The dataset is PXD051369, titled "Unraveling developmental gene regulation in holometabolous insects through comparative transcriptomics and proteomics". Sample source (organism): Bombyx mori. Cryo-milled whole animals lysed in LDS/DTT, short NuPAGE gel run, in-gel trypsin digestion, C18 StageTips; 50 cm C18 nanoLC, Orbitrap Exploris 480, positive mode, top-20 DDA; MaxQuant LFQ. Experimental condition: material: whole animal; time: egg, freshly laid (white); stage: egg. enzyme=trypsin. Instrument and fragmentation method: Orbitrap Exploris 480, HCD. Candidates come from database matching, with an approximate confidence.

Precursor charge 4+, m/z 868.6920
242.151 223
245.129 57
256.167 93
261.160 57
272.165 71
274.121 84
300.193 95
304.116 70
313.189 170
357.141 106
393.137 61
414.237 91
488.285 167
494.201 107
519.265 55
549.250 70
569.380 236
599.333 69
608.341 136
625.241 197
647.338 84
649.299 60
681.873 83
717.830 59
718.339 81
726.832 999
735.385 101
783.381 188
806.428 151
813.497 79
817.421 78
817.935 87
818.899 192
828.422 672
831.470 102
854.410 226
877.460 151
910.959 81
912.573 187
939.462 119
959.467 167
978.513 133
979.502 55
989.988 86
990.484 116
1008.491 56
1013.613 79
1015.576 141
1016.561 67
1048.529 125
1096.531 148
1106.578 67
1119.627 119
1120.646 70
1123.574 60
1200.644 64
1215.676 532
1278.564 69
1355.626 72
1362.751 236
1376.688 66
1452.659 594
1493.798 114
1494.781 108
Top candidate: SIVLRPFVTSDFMTGLAALPGSDHMPQDVVDR (very high)
Mods: none | Precursor mass error: +1.8 ppm | Matched intensity: 73% | Bonds covered: 19 of 31 | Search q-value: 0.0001 | Protein match: GMP synthase (glutamine-hydrolyzing) (A0A8R1WHW2) | Position in protein: 628-659 | Neutral mass: 3470.739 Da | Residues whose order the peaks leave open: S1-V3, L4-R5, P6-F7, S10-D11, G21-D23, P26-D28, V29-R32
Fragment annotation: y13²⁺ 726.832 | y7 828.422 | y13 1452.659 | b11 1215.676 | b5 569.380 | b12 1362.751 | y16²⁺ 854.410 | internal GLA 242.151 | internal PGSDHM 625.241 | y15²⁺ 818.899 | y14²⁺ 783.381 | b8 912.573 | internal GLAA 313.189 | y4 488.285 | y8 959.467 | y9 1096.531 | b11²⁺ 608.341 | y18²⁺ 939.462 | y19²⁺+i 990.484 | b13 1493.798 | internal PGSDH 494.201 | internal PGSD 357.141 | b3 300.193 | internal LAA 256.167 | y19²⁺ 989.988 | b12²⁺ 681.873 | y17²⁺ 910.959 | b7 813.497 | b9 1013.613 | b15-H2O²⁺ 817.421 | y12 1355.626 | internal TSD 304.116 | b11-H2O²⁺ 599.333 | y13-H2O²⁺ 717.830 | internal PF 245.129
Another precursor seems to contribute: LC(cam)YVALDFEQEMQTAAASTSLEK, 3+, precursor 869.08. Ions: b2 274.121 | y8 806.428 | y9 877.460 | y10 978.513 | y11 1106.578